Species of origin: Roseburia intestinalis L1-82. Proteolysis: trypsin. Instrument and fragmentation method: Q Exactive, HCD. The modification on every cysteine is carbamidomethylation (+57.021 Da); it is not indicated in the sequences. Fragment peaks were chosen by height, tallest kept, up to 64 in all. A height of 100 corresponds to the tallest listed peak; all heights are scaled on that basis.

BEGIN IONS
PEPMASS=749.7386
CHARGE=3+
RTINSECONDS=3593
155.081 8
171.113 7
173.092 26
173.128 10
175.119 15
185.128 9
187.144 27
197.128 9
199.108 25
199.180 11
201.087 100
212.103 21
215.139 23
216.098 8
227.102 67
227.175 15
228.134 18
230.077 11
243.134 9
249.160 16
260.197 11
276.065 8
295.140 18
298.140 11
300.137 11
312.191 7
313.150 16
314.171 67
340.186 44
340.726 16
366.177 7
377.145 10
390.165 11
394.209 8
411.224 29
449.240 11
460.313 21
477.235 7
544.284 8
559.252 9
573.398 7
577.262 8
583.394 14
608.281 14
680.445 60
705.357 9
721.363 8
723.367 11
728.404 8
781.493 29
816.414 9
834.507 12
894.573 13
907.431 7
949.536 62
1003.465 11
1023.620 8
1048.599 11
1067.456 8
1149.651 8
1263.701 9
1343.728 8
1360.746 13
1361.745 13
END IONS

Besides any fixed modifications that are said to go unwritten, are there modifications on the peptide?
Yes, the following: deamidation on N13.

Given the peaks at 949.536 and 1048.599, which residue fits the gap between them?
Gap of 99.063 observed, consistent with residue mass 99.068 for valine (V).

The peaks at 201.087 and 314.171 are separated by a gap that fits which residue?
The gap comes to 113.084. The residue that fits is leucine or isoleucine (L/I), residue mass 113.084.

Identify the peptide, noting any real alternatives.
1. AELYPEIAPNTVN(deam)NFISLIK: high, 95%

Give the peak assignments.
173.092 a2 | 187.144 y3++ | 201.087 b2 | 260.197 y2 | 295.140 PNT-H2O internal | 313.150 PNT internal | 314.171 b3 | 340.186 PEI internal | 377.145 N(deam)NF internal | 390.165 YPE internal | 411.224 PEIA internal | 449.240 a4 | 460.313 y4 | 477.235 b4 | 573.398 y5 | 816.414 b7 | 834.507 y7 | 949.536 y8 | 1048.599 y9 | 1149.651 y10 | 1263.701 y11 | 1343.728 y12-NH3 | 1360.746 y12 | 1361.745 y12 isotope

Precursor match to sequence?
Error +4.7 ppm vs. calculated m/z 749.7351.

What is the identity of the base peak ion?
It is b2 at m/z 201.087: the first 2 residues (AE), charge 1+.

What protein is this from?
Peptidyl-prolyl cis-trans isomerase (ppiB, C7G6M5), residues 18 to 37.